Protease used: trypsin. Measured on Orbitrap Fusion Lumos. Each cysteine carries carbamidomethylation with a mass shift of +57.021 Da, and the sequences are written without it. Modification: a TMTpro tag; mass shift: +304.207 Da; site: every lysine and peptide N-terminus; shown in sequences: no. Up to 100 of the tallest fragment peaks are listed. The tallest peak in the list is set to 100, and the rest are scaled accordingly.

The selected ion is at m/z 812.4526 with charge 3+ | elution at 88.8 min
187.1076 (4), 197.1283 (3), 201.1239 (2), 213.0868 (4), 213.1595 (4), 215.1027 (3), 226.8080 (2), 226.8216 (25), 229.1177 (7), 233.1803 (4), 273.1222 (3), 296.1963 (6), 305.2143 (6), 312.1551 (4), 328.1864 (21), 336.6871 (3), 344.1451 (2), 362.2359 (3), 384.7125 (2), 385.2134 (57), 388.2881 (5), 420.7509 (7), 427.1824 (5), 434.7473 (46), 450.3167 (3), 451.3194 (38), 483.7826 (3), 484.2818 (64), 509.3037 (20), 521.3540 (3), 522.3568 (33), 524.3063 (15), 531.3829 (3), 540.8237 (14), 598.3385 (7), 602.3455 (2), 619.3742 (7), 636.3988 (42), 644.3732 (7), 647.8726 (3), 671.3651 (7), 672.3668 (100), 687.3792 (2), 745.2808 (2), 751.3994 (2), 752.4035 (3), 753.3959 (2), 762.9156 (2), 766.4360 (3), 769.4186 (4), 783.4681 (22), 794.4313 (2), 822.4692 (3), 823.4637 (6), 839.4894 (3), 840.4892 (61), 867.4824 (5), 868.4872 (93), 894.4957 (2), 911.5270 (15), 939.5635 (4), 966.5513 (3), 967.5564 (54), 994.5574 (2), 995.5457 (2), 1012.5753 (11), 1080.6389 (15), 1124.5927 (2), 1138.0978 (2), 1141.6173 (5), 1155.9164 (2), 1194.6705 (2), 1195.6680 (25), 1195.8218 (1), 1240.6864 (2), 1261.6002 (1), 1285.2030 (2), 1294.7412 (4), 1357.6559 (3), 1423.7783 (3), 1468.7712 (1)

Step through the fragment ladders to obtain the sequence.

The uncharged mass of the precursor at m/z 812.4526 (3+) is 2434.336 Da.

Start at 19.018 (water plus a proton) and follow the y series from the C-terminus:
y1 451.3194: +432.3016 = K(+304.21)
y2 522.3568: +71.0374 = A
y3 636.3988: +114.0420 = N
y4 783.4681: +147.0693 = F
y5 840.4892: +57.0211 = G
y6 911.5270: +71.0378 = A
y7 1012.5753: +101.0483 = T
y8 1141.6173: +129.0420 = E
y9 1240.6864: +99.0691 = V
Remaining mass between the last y ion and MH+: 1194.66 = residues not identified by this step

b fragments, read from the N-terminus, starting with one proton (1.007):
b1 362.2359: +361.2286 = G with the terminal +304.21
b2 509.3037: +147.0678 = F
b3 672.3668: +163.0631 = Y
b4 769.4186: +97.0518 = P
b5 868.4872: +99.0686 = V
b6 967.5564: +99.0692 = V
b7 1080.6389: +113.0825 = L/I
b8 1195.6680: +115.0291 = D
b9 1294.7412: +99.0732 = V
b10 1423.7783: +129.0371 = E

Answer: the peptide is GFYPVVIDVETAGFNAK, with calculated mass 2434.339 Da. These steps cannot tell L from I.

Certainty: near certain, 99%
Peak annotations:
672.37 b3
868.49 b5
840.49 y5
967.56 b6
636.40 y3
451.32 y1
522.36 y2
1195.67 b8
783.47 y4
328.19 VID internal
509.30 b2
524.31 PVVID internal
1080.64 b7
911.53 y6
1012.58 y7
420.75 y5²⁺
644.37 a3
229.12 ID internal
619.37 y3-NH3
305.21 cleaved tag
296.20 PVV internal
823.46 y5-NH3
1141.62 y8
769.42 b4
187.11 DV-CO internal
939.56 a6
213.16 VI internal
1294.74 b9
197.13 PV internal
215.10 DV internal
766.44 y4-NH3
362.24 b1
1423.78 b10
344.15 DVE internal
995.55 y7-NH3
894.50 y6-NH3
1124.59 y8-NH3
1240.69 y9
201.12 ID-CO internal
994.56 y7-H2O